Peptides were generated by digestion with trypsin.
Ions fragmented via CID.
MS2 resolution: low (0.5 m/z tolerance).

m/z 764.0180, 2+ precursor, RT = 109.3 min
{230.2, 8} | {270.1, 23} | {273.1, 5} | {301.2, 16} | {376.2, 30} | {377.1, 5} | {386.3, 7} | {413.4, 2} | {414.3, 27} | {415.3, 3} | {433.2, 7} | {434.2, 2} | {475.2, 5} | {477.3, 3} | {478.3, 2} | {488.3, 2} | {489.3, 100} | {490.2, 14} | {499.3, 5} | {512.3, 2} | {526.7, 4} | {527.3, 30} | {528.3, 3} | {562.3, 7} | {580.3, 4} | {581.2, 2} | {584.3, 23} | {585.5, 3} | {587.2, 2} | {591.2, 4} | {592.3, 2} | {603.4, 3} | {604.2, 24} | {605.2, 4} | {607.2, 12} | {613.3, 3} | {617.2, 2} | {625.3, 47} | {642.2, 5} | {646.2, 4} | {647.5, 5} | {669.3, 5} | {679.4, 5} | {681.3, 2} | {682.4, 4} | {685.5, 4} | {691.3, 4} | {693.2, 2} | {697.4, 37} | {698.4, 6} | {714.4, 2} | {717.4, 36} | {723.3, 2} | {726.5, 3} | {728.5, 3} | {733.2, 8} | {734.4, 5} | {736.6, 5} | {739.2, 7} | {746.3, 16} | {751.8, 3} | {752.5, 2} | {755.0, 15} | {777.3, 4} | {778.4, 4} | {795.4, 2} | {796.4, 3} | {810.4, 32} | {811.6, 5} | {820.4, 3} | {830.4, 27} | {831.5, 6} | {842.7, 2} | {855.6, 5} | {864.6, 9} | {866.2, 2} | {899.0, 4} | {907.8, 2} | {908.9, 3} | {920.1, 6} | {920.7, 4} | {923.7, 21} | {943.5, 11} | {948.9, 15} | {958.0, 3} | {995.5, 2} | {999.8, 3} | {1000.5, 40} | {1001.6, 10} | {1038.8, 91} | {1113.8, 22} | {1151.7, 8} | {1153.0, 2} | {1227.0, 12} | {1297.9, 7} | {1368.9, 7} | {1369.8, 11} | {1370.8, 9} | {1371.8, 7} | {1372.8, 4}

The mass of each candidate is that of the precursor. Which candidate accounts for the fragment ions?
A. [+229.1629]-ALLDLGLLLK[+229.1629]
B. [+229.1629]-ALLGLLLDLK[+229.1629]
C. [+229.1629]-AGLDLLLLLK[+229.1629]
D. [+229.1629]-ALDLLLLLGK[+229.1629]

Answer: B

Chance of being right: 0.99
Fragment matches:
a(1)	273.1
b(1)	301.2
y(1)	376.2
y(1) isotope	377.1
a(2)	386.3
b(2)	414.3
b(2) isotope	415.3
y(2)	489.3
y(2) isotope	490.2
a(3)	499.3
b(3)	527.3
b(3) isotope	528.3
b(4)	584.3
y(3)-NH3	587.2
y(3)	604.2
y(3) isotope	605.2
b(5)-H2O	679.4
b(5)	697.4
b(5) isotope	698.4
y(4)	717.4
precursor-H2O++	755.0
b(6)	810.4
b(6) isotope	811.6
y(5)	830.4
y(5) isotope	831.5
b(7)	923.7
y(6)	943.5
y(7)	1000.5
y(7) isotope	1001.6
b(8)	1038.8
y(8)	1113.8
b(9)	1151.7
y(9)	1227.0